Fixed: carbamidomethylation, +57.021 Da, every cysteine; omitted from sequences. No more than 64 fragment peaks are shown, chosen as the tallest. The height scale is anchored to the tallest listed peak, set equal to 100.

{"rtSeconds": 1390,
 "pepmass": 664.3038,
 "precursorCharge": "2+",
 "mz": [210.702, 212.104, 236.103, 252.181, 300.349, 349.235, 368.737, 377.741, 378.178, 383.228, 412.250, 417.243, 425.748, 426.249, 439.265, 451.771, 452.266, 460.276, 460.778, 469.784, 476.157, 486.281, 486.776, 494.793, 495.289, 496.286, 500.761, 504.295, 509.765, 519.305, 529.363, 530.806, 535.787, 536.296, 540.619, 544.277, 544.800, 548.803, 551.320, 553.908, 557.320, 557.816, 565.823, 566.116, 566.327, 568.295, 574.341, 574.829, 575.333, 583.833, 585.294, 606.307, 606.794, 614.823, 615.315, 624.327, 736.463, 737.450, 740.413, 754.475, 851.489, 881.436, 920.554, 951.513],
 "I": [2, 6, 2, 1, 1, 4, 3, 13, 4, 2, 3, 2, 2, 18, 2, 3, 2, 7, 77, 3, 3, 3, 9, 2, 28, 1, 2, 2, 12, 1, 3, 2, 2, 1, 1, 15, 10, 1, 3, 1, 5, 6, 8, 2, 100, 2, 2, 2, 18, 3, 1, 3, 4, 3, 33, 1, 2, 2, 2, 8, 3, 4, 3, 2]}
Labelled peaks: 212.104 is b3-H3PO4, 368.737 is y6-H2O++, 377.741 is y6++, 412.250 is y7-H3PO4++, 460.778 is y8-H3PO4++, 476.157 is b5-H3PO4, 500.761 is y8-H2O++, 509.765 is y8++, 529.363 is y4, 544.277 is y9-H3PO4++, 574.341 is int. PQSVR[Label:13C(6)], 615.315 is parent-H3PO4++, 736.463 is y6-H2O, 737.450 is y6-NH3, 754.475 is y6, 920.554 is y8-H3PO4
Ranked matches:
1. AAS[Phospho]PS[Phospho]PQSVR[Label:13C(6)]R[Label:13C(6)] 99%
Molecular formula: C35[13C]12H84N18O22P2
Mass error: +3.4 ppm
Share of listed intensity explained: 39%
Bond coverage: 3 of 10
Protein's organism: Homo sapiens
Neutral mass: 1326.593 Da

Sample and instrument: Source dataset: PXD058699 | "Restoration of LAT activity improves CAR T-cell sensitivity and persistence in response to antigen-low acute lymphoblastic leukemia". Sample species: Homo sapiens. Sample details: strain: Jurkat (CD22BBz CAR clone) co-incubated with NALM6; material: cells; time: 15 min co-incubation; extract: phosphopeptides (TiO2 and Fe-NTA enrichment); fraction: high pH fraction 11. Proteins were proteolysed with trypsin. Fragment spectra were generated by HCD and measured on Q Exactive HF-X.